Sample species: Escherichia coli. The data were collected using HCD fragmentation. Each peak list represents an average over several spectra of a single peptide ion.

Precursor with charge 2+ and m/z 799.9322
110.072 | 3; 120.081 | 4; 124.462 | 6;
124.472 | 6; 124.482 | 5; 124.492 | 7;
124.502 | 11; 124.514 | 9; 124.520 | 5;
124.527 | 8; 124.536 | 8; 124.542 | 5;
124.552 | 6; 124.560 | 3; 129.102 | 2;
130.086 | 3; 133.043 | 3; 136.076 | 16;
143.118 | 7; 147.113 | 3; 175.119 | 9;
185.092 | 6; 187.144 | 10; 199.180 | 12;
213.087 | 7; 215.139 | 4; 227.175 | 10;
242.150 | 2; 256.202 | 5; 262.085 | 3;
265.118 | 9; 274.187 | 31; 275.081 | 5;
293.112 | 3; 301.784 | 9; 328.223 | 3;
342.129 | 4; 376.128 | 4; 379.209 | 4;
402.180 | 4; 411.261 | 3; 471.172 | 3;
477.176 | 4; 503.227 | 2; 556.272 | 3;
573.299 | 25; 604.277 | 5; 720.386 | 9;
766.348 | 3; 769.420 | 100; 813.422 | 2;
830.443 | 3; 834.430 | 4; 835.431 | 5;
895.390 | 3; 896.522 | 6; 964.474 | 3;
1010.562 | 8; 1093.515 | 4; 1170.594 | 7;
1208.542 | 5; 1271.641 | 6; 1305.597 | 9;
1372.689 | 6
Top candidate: LLTTC[Carbamidomethyl]NI[Methyl]PVPSDVR
Posterior probability: 99%
PTMs: carbamidomethylation on C5 and methylation on I7; Explained intensity: 57%; Organism: Escherichia coli
Annotated peaks: y1 175.119, y2 274.187, y5 573.299, y7 769.420, y8 896.522, y9 1010.562, y10 1170.594, y11 1271.641, y12 1372.689, b2 227.175, b3 328.223, b7 830.443, y5-NH3 556.272, b4-H2O 411.261, b7-NH3 813.422, a2 199.180, int PS 185.092, int LT-CO 187.144, int LT 215.139, int NI[Methyl] 242.150, int TC[Carbamidomethyl] 262.085, int C[Carbamidomethyl]N 275.081, int TC[Carbamidomethyl]N 376.128, int C[Carbamidomethyl]NI[Methyl] 402.180, int TTC[Carbamidomethyl]N 477.176, int TC[Carbamidomethyl]NI[Methyl] 503.227, imm C(cam) 133.043